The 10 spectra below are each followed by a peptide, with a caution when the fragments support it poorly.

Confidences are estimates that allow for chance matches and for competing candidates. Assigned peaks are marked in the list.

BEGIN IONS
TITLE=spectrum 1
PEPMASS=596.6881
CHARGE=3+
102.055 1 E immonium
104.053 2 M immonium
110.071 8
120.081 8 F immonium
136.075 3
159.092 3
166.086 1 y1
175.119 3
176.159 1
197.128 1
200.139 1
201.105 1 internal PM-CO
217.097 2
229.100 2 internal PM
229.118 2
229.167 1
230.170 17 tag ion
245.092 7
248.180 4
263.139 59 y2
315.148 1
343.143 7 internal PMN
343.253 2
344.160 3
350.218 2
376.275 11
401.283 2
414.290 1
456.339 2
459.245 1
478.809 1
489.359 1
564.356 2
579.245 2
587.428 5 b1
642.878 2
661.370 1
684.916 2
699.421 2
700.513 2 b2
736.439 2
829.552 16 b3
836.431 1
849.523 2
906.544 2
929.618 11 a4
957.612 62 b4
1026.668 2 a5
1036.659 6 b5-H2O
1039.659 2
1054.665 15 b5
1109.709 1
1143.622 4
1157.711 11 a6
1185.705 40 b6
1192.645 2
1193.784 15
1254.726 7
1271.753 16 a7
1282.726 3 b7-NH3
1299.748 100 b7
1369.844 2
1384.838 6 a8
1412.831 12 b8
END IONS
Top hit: [TMT6plex]-K[TMT6plex]LEQPMNLIPF
Estimated confidence: 0.99
Runners-up: n/a
Calculated monoisotopic mass: 1787.0421 Da
Share of listed intensity explained: 78%
Cleavages seen: 10 of 10
From protein: Citramalyl-CoA lyase, mitochondrial (CLYBL, Q8N0X4)

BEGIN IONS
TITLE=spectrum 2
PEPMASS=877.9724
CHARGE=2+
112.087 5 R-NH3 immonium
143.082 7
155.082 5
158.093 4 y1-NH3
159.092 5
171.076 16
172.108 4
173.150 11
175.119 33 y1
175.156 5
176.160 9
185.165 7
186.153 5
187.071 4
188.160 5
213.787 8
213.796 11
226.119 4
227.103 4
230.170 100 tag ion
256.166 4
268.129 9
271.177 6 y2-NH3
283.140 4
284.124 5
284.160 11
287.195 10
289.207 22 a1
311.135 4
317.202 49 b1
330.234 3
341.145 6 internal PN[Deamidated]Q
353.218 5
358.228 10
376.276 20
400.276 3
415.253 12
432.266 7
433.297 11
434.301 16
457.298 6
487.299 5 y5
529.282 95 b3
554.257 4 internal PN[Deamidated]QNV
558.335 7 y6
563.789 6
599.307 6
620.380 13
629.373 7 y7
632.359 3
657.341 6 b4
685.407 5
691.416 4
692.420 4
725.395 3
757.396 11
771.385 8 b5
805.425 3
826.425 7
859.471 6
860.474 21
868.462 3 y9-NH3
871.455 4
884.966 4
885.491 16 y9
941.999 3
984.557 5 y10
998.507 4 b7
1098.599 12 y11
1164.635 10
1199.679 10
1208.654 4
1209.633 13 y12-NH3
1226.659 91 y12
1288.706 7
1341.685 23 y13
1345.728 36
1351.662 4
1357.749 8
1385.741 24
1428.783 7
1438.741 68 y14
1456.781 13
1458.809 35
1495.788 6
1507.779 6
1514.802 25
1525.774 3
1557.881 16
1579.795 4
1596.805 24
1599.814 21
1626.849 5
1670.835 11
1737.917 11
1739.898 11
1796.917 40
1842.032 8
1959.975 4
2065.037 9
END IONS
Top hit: [TMT6plex]-SPN[Deamidated]QNVQQAAAGALR
Estimated confidence: 0.99
Runners-up: n/a
Calculated monoisotopic mass: 1753.9274 Da
Share of listed intensity explained: 45%
Cleavages seen: 11 of 14
From protein: Plakophilin-1 (PKP1, Q13835)

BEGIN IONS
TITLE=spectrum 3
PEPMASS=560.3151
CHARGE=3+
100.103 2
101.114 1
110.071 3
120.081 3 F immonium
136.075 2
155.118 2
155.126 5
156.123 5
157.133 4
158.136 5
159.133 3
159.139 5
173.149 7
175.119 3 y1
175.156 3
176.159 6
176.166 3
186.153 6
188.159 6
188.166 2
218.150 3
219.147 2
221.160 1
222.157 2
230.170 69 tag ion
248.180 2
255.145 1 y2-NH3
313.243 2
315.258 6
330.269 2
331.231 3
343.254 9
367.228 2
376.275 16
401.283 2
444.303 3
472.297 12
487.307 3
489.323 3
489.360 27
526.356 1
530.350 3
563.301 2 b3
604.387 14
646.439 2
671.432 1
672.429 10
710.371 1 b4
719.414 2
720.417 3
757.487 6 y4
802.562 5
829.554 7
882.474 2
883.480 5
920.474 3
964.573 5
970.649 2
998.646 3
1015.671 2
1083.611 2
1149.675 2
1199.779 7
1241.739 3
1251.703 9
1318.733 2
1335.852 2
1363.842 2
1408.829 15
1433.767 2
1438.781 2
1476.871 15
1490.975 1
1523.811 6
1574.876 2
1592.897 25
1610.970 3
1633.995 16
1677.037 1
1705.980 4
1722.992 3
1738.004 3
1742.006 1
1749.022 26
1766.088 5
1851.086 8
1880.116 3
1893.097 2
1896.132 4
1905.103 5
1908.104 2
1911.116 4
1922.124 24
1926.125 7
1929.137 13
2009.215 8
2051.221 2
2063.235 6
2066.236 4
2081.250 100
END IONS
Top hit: [TMT6plex]-FEGFPDK[TMT6plex]QPR
Estimated confidence: 0.35
Runners-up: n/a

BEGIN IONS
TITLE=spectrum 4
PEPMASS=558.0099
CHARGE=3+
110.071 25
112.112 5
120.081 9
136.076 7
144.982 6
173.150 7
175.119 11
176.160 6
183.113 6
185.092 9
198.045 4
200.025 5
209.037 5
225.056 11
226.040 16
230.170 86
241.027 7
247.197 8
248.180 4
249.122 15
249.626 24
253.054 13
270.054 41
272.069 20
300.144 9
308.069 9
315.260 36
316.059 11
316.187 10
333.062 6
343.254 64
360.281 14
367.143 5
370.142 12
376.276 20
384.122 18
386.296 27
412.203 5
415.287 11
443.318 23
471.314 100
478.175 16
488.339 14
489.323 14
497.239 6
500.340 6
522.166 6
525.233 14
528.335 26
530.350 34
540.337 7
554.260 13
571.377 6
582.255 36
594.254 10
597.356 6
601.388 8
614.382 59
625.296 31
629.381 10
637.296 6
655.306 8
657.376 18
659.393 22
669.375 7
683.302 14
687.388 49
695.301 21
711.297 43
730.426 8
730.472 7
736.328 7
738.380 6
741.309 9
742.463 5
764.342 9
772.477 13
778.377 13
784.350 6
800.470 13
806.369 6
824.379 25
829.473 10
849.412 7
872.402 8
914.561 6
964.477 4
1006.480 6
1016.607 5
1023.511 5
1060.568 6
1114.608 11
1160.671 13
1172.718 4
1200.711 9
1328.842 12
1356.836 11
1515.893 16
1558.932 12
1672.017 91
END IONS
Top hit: no reliable match

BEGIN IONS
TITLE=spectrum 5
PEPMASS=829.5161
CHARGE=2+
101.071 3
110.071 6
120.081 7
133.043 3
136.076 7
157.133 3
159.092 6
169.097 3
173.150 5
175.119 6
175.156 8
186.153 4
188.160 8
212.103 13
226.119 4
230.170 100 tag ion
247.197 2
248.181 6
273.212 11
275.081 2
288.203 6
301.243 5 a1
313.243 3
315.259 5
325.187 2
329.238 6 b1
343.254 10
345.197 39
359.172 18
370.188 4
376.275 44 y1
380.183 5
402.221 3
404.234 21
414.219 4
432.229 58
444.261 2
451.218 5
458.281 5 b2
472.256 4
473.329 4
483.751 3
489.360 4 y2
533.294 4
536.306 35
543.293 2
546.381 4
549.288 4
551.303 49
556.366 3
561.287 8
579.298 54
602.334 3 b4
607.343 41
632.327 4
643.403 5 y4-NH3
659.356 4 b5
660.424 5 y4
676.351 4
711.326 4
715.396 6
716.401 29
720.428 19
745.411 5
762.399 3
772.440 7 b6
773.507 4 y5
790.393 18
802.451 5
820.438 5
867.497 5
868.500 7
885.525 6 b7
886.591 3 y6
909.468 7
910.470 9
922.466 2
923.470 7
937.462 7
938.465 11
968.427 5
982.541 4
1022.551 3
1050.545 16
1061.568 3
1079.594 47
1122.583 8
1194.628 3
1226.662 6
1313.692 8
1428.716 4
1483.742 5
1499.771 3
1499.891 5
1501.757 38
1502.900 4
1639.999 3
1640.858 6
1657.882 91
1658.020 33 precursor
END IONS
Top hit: [TMT6plex]-VEGSGLLLGNLK[TMT6plex]
Estimated confidence: 0.90
Runners-up: n/a
Calculated monoisotopic mass: 1657.0180 Da
Share of listed intensity explained: 20%
Cleavages seen: 9 of 11
From protein: Protein-glutamine gamma-glutamyltransferase E (TGM3, Q08188)

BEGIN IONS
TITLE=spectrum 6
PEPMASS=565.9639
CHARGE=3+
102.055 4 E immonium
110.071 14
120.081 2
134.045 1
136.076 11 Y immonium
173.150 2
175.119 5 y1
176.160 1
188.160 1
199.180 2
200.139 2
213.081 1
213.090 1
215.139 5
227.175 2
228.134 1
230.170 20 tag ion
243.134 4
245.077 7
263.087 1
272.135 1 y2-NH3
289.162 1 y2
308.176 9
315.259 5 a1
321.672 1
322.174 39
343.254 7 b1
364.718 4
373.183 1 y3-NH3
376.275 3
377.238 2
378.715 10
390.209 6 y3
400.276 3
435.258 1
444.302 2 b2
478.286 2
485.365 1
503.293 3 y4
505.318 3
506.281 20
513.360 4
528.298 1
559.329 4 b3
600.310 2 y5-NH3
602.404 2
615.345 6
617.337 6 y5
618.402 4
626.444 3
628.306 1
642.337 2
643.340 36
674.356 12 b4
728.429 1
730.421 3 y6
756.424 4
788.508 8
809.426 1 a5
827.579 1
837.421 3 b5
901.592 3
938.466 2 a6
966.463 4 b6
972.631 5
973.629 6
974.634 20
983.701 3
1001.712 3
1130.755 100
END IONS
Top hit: [TMT6plex]-LTN[Deamidated]DYELNITNR
Estimated confidence: 0.99
Runners-up: n/a
Calculated monoisotopic mass: 1694.8678 Da
Share of listed intensity explained: 23%
Cleavages seen: 11 of 11
From protein: Serpin B13 (SERPINB13, Q9UIV8)

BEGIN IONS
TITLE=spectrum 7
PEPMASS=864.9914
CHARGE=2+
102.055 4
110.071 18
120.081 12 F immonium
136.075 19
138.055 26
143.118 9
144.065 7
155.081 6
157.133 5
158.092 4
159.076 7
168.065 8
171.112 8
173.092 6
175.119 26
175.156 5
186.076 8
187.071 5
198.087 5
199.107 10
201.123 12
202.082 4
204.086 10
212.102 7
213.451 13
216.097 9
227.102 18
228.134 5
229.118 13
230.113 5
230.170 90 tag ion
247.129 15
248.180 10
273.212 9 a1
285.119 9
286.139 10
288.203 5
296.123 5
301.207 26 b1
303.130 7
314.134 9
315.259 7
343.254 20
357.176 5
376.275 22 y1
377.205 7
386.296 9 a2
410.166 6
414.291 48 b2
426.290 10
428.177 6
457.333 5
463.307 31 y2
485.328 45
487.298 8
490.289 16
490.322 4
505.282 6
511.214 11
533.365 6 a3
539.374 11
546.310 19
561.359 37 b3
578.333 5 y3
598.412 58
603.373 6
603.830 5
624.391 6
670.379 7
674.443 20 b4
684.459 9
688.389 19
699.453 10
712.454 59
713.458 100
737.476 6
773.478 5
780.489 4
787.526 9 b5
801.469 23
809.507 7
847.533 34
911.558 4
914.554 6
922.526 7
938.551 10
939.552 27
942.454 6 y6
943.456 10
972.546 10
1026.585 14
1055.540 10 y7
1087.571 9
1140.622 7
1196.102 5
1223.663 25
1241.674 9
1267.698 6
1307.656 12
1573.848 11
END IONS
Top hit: [TMT6plex]-ALFIIC[Carbamidomethyl]GFDSK[TMT6plex]
Estimated confidence: 0.99
Runners-up: n/a
Calculated monoisotopic mass: 1727.9686 Da
Share of listed intensity explained: 24%
Cleavages seen: 8 of 10
From protein: Gastric triacylglycerol lipase (LIPF, P07098)

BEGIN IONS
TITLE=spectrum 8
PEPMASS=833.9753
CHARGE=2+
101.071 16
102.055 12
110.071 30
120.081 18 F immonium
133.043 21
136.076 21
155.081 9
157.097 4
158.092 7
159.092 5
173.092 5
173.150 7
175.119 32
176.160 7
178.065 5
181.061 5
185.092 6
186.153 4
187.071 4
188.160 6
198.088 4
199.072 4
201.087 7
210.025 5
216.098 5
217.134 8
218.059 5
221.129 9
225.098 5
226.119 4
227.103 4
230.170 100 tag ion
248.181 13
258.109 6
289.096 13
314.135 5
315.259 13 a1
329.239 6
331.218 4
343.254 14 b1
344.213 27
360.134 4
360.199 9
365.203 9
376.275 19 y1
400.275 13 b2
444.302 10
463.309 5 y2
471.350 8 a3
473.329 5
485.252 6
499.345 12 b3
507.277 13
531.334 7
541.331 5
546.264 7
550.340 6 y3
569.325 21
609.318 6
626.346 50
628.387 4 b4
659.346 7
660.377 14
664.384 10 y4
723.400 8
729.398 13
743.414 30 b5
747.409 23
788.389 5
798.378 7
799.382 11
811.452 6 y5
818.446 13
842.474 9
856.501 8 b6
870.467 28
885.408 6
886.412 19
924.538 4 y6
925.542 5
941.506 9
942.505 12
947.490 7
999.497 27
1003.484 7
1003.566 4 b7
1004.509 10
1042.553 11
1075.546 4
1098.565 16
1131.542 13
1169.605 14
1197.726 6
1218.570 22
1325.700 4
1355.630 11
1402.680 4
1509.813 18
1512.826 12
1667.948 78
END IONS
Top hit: [TMT6plex]-LGVQ[Deamidated]DLFNSSK[TMT6plex]
Estimated confidence: 0.90
Runners-up: n/a
Calculated monoisotopic mass: 1665.9343 Da
Share of listed intensity explained: 22%
Cleavages seen: 10 of 10
From protein: Leukocyte elastase inhibitor (SERPINB1, P30740)

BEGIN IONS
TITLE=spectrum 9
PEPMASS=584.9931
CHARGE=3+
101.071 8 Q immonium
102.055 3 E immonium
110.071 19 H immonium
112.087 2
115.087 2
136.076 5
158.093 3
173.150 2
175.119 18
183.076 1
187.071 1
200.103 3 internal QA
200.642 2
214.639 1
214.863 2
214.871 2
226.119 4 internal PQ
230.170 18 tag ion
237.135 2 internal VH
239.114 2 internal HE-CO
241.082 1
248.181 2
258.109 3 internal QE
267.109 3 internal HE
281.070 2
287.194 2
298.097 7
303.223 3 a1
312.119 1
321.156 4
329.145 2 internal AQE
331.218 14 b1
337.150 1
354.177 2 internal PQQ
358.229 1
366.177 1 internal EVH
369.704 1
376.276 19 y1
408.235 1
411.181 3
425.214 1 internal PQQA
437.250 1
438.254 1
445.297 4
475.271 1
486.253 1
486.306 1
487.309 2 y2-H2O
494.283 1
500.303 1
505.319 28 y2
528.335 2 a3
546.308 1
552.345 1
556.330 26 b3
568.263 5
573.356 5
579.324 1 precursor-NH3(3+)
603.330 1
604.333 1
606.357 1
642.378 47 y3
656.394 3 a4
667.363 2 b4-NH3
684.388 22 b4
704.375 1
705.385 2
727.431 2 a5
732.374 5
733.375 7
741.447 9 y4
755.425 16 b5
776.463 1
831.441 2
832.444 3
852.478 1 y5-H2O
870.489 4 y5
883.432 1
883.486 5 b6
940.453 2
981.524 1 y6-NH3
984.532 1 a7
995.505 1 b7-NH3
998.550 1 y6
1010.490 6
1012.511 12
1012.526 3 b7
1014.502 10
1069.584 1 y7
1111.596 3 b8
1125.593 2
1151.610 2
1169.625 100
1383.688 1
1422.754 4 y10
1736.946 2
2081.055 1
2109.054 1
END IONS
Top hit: [TMT6plex]-TPQQAQEVHEK[TMT6plex]
Estimated confidence: 0.99
Runners-up: n/a
Calculated monoisotopic mass: 1751.9572 Da
Share of listed intensity explained: 53%
Cleavages seen: 9 of 10
From protein: Triosephosphate isomerase (TPI1, P60174)

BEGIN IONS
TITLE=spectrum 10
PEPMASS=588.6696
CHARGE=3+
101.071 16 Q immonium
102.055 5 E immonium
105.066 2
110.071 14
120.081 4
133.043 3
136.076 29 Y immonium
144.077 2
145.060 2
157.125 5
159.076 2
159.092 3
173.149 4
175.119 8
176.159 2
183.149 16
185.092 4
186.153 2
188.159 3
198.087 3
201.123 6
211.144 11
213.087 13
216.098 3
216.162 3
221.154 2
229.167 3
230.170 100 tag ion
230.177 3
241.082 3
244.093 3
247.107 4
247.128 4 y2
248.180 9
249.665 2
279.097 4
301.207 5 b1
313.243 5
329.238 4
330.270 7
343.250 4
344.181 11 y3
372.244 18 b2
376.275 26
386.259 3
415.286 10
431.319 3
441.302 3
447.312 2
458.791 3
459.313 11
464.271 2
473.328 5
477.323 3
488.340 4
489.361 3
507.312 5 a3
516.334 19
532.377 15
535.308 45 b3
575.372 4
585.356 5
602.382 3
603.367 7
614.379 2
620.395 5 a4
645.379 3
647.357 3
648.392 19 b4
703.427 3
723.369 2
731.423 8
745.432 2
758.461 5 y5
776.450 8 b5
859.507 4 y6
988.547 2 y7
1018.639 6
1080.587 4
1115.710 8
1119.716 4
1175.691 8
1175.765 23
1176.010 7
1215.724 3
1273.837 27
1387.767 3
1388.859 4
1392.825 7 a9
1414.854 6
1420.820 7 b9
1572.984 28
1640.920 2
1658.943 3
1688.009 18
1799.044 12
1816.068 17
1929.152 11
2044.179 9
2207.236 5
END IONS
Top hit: [TMT6plex]-AAYLQETGK[TMT6plex]PLD
Estimated confidence: 0.99
Runners-up: n/a
Calculated monoisotopic mass: 1762.9871 Da
Share of listed intensity explained: 36%
Cleavages seen: 9 of 11
From protein: Annexin A1 (ANXA1, P04083)

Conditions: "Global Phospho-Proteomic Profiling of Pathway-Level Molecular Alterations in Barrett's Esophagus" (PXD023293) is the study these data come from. This one is from Homo sapiens. Cleaved with trypsin. MS instrument: Q Exactive HF-X. Fragment peaks have been charge-reduced to 1+ wherever their charge could be determined.